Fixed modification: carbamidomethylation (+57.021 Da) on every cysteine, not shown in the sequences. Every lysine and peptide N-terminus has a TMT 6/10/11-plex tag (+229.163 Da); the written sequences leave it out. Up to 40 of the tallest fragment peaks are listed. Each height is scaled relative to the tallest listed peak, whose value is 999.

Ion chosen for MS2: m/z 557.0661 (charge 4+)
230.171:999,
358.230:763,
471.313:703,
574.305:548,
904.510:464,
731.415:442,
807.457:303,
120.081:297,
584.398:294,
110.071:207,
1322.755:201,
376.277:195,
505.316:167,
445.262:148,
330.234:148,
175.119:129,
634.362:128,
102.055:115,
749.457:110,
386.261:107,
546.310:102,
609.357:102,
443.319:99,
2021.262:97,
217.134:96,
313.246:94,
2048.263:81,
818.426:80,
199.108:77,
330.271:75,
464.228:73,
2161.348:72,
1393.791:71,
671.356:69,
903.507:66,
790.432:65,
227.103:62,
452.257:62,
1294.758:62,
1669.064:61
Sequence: QSEPFFKATPEEK [99%]
Calculated monoisotopic mass: 2224.2348 Da; Precursor error: +0.2 ppm; Bonds covered: 11 of 12; Order not shown by the fragments: F6-K7
Assignments:
230.171:999 = whole tag,
358.230:763 = b(1),
471.313:703 = ?,
574.305:548 = b(3),
904.510:464 = ?,
731.415:442 = y(4),
807.457:303 = ?,
120.081:297 = imm. F,
584.398:294 = ?,
110.071:207 = ?,
1322.755:201 = b(7),
376.277:195 = y(1),
505.316:167 = y(2),
445.262:148 = b(2),
330.234:148 = a(1),
175.119:129 = ?,
634.362:128 = y(3),
102.055:115 = imm. E,
749.457:110 = int PFFK,
386.261:107 = ?,
546.310:102 = a(3),
609.357:102 = ?,
443.319:99 = ?,
2021.262:97 = ?,
217.134:96 = ?,
313.246:94 = ?,
2048.263:81 = ?,
818.426:80 = b(5),
199.108:77 = int TP,
330.271:75 = ?,
464.228:73 = ?,
2161.348:72 = ?,
1393.791:71 = b(8),
671.356:69 = b(4),
903.507:66 = y(6),
790.432:65 = a(5),
227.103:62 = int EP,
452.257:62 = y(6)++,
1294.758:62 = a(7),
1669.064:61 = ?

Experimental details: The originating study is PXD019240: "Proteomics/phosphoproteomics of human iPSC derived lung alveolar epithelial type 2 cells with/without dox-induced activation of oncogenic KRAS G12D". The sample material stems from Homo sapiens. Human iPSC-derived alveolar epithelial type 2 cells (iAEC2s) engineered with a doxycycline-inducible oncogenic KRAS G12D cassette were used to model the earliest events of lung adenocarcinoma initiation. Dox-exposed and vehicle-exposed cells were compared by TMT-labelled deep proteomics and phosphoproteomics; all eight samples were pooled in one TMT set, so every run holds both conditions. Conditions of this sample: strain: iPSC line with NKX2-1 GFP and SFTPC tdTomato reporters; material: iPSC-derived alveolar epithelial type 2 cells; genotype: doxycycline-inducible KRAS G12D in AAVS1; extract: whole proteome; tmt mix: doxycycline vs vehicle. Digestion: trypsin. Spectrometer: Q Exactive HF-X. The peak lists were processed by MaxQuant, which moves fragments of known charge to their 1+ m/z.